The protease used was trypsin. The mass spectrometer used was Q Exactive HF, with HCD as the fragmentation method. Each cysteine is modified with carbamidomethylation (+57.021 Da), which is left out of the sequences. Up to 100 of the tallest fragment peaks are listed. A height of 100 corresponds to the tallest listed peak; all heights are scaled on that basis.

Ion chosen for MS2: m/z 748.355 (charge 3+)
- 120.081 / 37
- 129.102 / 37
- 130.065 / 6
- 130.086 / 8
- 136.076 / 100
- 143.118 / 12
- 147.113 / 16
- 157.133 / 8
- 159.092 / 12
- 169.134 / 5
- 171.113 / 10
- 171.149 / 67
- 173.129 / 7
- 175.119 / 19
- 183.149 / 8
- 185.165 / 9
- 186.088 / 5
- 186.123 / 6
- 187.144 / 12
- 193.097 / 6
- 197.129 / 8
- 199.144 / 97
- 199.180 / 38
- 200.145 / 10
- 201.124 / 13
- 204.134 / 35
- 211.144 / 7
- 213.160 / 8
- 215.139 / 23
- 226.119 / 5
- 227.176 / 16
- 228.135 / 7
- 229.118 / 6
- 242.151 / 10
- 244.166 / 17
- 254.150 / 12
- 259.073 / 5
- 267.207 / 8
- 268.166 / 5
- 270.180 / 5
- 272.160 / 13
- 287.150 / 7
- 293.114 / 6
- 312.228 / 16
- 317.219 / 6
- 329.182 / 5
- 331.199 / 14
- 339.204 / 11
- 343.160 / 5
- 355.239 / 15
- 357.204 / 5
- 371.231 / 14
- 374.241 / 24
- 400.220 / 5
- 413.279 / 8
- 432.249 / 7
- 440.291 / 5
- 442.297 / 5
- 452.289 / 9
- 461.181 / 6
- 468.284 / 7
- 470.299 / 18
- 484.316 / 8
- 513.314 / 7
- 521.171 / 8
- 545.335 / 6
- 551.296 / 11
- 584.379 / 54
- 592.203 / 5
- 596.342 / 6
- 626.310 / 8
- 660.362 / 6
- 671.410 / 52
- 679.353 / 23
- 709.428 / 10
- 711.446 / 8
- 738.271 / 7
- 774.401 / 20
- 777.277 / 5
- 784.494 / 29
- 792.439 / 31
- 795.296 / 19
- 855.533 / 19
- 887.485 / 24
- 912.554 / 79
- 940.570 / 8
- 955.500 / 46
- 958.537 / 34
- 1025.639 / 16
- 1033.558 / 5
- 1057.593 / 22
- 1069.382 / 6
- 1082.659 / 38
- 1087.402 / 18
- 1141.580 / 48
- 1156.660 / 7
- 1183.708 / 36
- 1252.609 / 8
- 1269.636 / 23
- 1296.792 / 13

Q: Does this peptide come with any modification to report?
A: Affirmative: oxidation on M2.

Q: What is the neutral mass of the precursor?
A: Result 2242.043 Da; calc: (m/z − 1.00728) × 3.

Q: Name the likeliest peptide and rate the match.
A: QM(+15.99)FDAEGYEVVAINDLTSPK
Est. probability: 0.99

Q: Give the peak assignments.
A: 120.081 immonium F; 129.102 y(1)-H2O; 130.086 y(1)-NH3; 136.076 immonium Y; 147.113 y(1); 244.166 y(2); 259.073 b(2)-NH3; 270.180 int(VVA); 331.199 y(3); 343.160 int(IND); 432.249 y(4); 521.171 b(4)-NH3; 545.335 y(5); 592.203 b(5)-NH3; 660.362 y(6); 738.271 b(6); 774.401 y(7); 777.277 b(7)-H2O; 795.296 b(7); 887.485 y(8); 958.537 y(9); 1057.593 y(10); 1069.382 b(9)-H2O; 1087.402 b(9); 1156.660 y(11)
Probable second peptide in the scan: VVITGLGAISPIGIGK (2+), giving 199.144 b(2); 204.134 y(2); 312.228 b(3); 317.219 y(3); 374.241 y(4); 413.279 b(4); 470.299 b(5); 584.379 y(6); 671.410 y(7); 711.446 b(8); 784.494 y(8); 855.533 y(9); 912.554 y(10); 1025.639 y(11); 1082.659 y(12); 1183.708 y(13); 1296.792 y(14)